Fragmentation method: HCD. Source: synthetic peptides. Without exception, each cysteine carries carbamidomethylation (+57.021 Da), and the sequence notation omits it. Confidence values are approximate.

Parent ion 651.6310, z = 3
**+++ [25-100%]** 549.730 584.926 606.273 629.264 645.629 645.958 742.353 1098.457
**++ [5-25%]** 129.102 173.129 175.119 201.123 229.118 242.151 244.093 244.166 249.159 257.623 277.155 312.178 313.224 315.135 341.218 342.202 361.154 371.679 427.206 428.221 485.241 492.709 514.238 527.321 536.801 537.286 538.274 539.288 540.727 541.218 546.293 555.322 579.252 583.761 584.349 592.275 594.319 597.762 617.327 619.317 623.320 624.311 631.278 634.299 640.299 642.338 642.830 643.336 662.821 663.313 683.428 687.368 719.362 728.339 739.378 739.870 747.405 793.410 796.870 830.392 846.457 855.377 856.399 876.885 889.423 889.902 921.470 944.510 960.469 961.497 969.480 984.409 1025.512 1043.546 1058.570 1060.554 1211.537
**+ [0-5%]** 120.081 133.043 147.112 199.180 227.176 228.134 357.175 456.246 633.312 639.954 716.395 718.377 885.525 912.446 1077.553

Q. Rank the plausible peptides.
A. SLCHDEIENLLDSDHR [0.99]

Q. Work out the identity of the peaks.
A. {"645.958": "precursor-NH3+++", "629.264": "y5", "742.353": "y6", "606.273": "b10++", "549.730": "b9++", "645.629": "precursor-H2O+++", "584.926": "y14+++", "1098.457": "b9", "312.178": "y2", "514.238": "y4", "876.885": "y14++", "371.679": "y6++", "796.870": "y13++", "175.119": "y1", "984.409": "b8", "173.129": "a2", "1211.537": "b10", "855.377": "b7", "485.241": "y8++", "201.123": "b2", "492.709": "b8++", "428.221": "y7++", "597.762": "b10-NH3++", "341.218": "internal NLL", "541.218": "b9-NH3++", "229.118": "internal LD", "662.821": "b11++", "257.623": "y4++", "969.480": "y8", "728.339": "y12++", "427.206": "y3", "540.727": "b9-H2O++", "342.202": "internal LLD", "315.135": "y5++", "244.093": "internal EN", "361.154": "b3", "227.176": "internal LL", "199.180": "internal LL-CO", "133.043": "imm C(cam)", "357.175": "internal IEN", "228.134": "internal NL", "456.246": "internal NLLD"}